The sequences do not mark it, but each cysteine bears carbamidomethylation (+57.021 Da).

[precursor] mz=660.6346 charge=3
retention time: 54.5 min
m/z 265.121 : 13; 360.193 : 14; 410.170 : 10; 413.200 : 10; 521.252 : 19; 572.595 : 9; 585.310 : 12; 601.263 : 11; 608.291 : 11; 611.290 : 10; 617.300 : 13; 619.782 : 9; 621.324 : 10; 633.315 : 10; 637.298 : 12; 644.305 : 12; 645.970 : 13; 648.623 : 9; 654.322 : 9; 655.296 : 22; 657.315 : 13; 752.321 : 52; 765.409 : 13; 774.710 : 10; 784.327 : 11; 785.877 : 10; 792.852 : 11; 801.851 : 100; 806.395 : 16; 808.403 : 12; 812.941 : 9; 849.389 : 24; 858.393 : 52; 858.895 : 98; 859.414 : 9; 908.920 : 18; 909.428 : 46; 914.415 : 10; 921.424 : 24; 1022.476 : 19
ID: YTIVDDNHTDWVSCVR
P(correct): 99%
PTMs: only the fixed ones
Molecular formula: C85H126N24O29S
Theoretical neutral mass: 1978.8843 Da
Share of listed intensity explained: 59%
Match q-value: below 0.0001
Source protein: Small ribosomal subunit protein RACK1 (EDS130_LOCUS588, A0A813XEJ9)
Protein positions: 147-162
Order not shown by the fragments: N7-H8, W11-V12, S13-R16
Interpreted peaks: 521.252 (y4), 806.395 (y6), 921.424 (y7), 1022.476 (y8), 637.298 (y10++), 752.321 (y12++), 801.851 (y13++), 858.393 (y14++), 908.920 (y15++), 265.121 (b2), 792.852 (y13-H2O++), 849.389 (y14-H2O++), 360.193 (b3-H2O), 858.895 (y14++ isotope)

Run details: In terms of species, the sample is from Adineta vaga. Sample details: material: whole animal soluble protein extract. For digestion, trypsin was used. Instrument | timsTOF Pro.